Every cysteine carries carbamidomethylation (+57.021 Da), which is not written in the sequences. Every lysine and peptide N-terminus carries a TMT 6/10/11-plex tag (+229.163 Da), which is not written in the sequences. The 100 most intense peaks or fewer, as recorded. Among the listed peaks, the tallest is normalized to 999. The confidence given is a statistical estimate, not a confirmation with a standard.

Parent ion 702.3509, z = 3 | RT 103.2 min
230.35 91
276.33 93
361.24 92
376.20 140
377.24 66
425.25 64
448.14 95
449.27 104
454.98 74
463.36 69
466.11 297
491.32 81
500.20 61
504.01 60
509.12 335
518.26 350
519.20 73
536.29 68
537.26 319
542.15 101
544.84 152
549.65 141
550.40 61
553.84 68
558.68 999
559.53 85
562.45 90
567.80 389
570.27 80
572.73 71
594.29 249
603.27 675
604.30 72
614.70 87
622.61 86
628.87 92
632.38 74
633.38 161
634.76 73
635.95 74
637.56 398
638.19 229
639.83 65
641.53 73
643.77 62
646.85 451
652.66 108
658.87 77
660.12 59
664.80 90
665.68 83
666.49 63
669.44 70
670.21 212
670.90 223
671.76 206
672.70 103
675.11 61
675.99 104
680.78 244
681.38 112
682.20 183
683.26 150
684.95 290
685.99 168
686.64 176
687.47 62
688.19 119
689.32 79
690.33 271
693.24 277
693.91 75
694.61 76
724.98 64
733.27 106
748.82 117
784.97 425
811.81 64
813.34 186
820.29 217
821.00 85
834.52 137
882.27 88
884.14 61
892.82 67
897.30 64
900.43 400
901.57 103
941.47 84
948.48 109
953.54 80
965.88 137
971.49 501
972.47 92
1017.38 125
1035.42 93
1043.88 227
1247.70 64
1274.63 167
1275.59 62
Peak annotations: y3 (466.11), y4 (537.26), y6 (813.34), y7 (900.43), y8 (971.49), b5 (733.27), b6 (834.52), b7 (948.48), b8 (1035.42), b8^2+ (518.26), b9^2+ (567.80), b10^2+ (603.27), b11^2+ (646.85), b13^2+ (784.97), b14^2+ (820.29), b16^2+ (965.88), b8-H2O^2+ (509.12), b9-H2O^2+ (558.68), b10-H2O^2+ (594.29), b11-H2O (1274.63), y7 13C (901.57), y8 13C (972.47)
Sequence: GEETSTNSVASIYAW(kyn)TR
ID confidence: 90%
Modified residues: oxidation to kynurenine on W15
Monoisotopic mass: 2104.0276 Da
Intensity explained: 44%
Bonds covered: 10 of 16
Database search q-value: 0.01
Source protein: Isocitrate dehydrogenase [NADP] (PAPYR_1538, A0ABQ8USP9)
Residues: 323-339
Species: Paratrimastix pyriformis

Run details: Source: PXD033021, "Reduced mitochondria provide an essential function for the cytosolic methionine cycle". Material from Paratrimastix pyriformis was analysed. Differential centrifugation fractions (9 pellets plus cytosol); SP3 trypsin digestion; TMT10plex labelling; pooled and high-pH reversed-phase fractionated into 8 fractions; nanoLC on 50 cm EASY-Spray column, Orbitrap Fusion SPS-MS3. Experimental condition: material: cells; tmt channels: differential centrifugation subcellular fractions (LOPIT). The protease used was trypsin. Instrument: Orbitrap Fusion, CID. Fragments were measured at unit resolution, so match them within 0.5 m/z.